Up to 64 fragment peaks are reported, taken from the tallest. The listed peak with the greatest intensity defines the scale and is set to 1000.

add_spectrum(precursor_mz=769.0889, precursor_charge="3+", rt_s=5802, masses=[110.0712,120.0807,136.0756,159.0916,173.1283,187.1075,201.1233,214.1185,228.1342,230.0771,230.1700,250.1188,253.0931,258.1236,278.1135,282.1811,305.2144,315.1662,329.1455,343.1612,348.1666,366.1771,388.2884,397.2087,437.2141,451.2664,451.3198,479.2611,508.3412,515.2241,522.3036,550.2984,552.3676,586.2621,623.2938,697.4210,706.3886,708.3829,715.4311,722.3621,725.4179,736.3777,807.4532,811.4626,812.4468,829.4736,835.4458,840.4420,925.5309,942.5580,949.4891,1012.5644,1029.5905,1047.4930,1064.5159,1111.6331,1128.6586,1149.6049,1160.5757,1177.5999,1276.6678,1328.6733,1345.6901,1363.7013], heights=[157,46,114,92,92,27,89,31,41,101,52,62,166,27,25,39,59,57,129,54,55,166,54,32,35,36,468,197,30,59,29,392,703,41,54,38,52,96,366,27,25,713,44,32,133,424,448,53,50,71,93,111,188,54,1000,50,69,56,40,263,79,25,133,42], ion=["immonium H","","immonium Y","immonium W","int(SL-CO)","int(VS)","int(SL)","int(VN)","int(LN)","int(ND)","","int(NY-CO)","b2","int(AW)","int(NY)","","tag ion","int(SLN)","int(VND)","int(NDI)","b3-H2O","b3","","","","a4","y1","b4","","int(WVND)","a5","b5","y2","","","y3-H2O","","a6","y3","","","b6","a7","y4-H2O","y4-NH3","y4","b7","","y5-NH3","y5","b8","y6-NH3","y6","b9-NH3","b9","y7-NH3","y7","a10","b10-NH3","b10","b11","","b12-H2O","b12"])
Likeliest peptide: HDIIAWVNDIVSLNYTK[TMTpro]
ID confidence: 99%
Modifications: a TMTpro tag on K17
Molecular formula: C100[13C]7H166N24[15N]2O30
Calculated mass: 2304.2439 Da
Share of listed intensity explained: 93%
Neutral mass: 2304.245 Da
Order not fixed by the main ion series: H1-D2

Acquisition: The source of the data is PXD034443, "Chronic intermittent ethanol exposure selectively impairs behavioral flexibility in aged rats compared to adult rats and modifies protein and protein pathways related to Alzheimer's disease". Biological source: Rattus norvegicus. Sample details: material: hippocampus; time: young adult (8 weeks old at start); tmt mix: ethanol gavage and water gavage rats; fraction: 15. The proteins were cleaved with trypsin. What were the spectra measured on? Q Exactive HF.